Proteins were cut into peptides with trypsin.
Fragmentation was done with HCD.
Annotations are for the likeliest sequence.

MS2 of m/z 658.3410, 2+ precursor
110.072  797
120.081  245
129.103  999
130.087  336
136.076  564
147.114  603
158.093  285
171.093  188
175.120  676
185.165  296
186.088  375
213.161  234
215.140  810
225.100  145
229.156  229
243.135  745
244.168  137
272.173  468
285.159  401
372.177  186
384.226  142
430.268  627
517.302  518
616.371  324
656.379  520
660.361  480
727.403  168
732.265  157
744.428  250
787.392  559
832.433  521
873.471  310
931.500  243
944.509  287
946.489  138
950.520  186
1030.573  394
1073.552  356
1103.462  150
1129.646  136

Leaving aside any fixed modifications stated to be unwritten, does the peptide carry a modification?
No, none.

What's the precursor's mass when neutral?
The value is 1314.667 Da, the product of (m/z − 1.00728) and 2.

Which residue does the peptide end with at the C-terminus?
K, that is, lysine.

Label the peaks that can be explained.
* 147.114 = y1 +K
* 430.268 = y4 +PSV
* 517.302 = y5 +S
* 616.371 = y6 +V
* 744.428 = y7 +Q
* 873.471 = y8 +E
* 944.509 = y9 +A
* 1073.552 = y10 +E
* 243.135 = b2 +LE
* 372.177 = b3 +E
* 129.103 = y1-H2O
* 130.087 = y1-NH3
* 229.156 = y2-NH3
* 727.403 = y7-NH3
* 215.140 = a2

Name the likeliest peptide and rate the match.
LEEAEQVSPSVK, probability 0.99

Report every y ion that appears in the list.
y1, y4, y5, y6, y7, y8, y9 and y10.